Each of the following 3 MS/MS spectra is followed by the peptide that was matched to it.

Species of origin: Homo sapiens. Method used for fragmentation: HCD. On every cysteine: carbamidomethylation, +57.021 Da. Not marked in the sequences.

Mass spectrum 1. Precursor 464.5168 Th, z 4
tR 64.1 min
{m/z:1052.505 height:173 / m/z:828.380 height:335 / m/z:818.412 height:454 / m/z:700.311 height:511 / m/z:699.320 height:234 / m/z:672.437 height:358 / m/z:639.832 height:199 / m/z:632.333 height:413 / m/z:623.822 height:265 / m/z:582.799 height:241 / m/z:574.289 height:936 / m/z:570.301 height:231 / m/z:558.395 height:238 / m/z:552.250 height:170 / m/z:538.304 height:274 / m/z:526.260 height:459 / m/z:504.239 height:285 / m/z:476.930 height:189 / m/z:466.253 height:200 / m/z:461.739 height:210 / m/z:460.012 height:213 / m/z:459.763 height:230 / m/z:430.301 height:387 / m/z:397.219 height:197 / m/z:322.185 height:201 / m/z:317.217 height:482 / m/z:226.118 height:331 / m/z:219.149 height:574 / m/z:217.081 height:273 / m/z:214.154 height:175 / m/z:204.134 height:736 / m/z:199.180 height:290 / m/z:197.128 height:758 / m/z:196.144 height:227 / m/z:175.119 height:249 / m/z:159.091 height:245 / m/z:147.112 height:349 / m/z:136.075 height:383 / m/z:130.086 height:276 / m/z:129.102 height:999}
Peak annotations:
129.102,y(1)-H2O
130.086,y(1)-NH3
147.112,y(1)
204.134,y(2)
214.154,a(2)
317.217,y(3)
397.219,b(7)-H2O++
430.301,y(4)
459.763,parent-H2O++++
460.012,parent-NH3++++
461.739,b(8)-H2O++
476.930,y(12)+++
526.260,b(9)-H2O++
538.304,y(14)+++
558.395,y(5)
582.799,b(10)-H2O++
672.437,y(6)
1052.505,b(9)-NH3
Proposed peptide: QLAIRNDEELNKLLGK via the M+1 peak (prob. 90%)
Bonds covered: 8 of 15
Order not shown by the fragments: Q1-L2, A3-I4, R5-L10

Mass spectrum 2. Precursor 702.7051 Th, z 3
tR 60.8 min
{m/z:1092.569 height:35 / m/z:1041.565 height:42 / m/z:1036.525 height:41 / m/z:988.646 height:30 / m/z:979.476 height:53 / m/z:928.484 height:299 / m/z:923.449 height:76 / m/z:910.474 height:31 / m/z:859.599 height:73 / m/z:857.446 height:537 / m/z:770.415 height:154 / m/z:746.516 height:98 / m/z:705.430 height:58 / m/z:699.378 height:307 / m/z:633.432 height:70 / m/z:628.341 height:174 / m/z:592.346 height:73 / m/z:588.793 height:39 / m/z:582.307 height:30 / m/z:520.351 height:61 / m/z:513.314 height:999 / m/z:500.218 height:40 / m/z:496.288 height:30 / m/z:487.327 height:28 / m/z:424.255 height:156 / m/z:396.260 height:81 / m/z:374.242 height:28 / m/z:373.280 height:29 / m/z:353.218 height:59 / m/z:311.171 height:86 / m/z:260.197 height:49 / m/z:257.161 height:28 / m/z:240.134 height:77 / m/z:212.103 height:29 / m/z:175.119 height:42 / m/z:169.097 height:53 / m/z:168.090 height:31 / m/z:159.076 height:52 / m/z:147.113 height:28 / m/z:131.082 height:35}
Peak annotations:
131.082,internal-AS-CO
159.076,internal-AS
169.097,internal-PA
175.119,y(1)
212.103,b(2)
257.161,y(4)++
353.218,internal-AALP
496.288,y(4)-NH3
513.314,y(4)
628.341,y(5)
699.378,y(6)
770.415,y(7)
857.446,y(8)
910.474,y(9)-H2O
928.484,y(9)
1041.565,y(10)
Proposed peptide: [+43.0058]-PAALPALCDLLASAADPQIR (prob. 90%)
Error: -0.2 ppm
Bonds covered: 9 of 19
Taxon: Homo sapiens
Order not shown by the fragments: P1-A2, A3-L10, P17-I19

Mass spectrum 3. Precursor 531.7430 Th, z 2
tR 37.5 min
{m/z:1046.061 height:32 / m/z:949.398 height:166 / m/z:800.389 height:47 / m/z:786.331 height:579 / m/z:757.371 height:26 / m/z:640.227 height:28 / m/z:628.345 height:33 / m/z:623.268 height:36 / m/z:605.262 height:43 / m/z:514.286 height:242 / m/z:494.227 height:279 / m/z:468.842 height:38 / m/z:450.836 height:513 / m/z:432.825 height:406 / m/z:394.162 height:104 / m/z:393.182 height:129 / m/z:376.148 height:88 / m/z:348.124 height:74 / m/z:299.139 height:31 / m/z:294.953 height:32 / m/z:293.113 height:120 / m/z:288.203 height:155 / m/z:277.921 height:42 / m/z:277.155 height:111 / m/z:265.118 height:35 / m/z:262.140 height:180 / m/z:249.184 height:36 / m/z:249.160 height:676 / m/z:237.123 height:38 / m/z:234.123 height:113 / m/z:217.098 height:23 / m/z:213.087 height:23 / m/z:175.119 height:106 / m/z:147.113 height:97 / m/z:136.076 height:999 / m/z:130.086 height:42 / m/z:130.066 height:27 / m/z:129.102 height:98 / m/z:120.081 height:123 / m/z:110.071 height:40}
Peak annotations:
129.102,y(1)-H2O
130.086,y(1)-NH3
136.076,Imm-Y
147.113,y(1)
249.160,a(2)
262.140,y(2)
265.118,internal-YE-CO
277.155,b(2)
293.113,internal-YE
348.124,internal-TMD
376.148,y(3)-NH3
393.182,y(3)
394.162,internal-YET
494.227,y(4)
605.262,y(5)-H2O
623.268,y(5)
786.331,y(6)
949.398,y(7)
Proposed peptide: IYYETMDK (prob. 99%)
Error: -2.4 ppm
Bonds covered: 7 of 7
Taxon: Homo sapiens
Order not shown by the fragments: none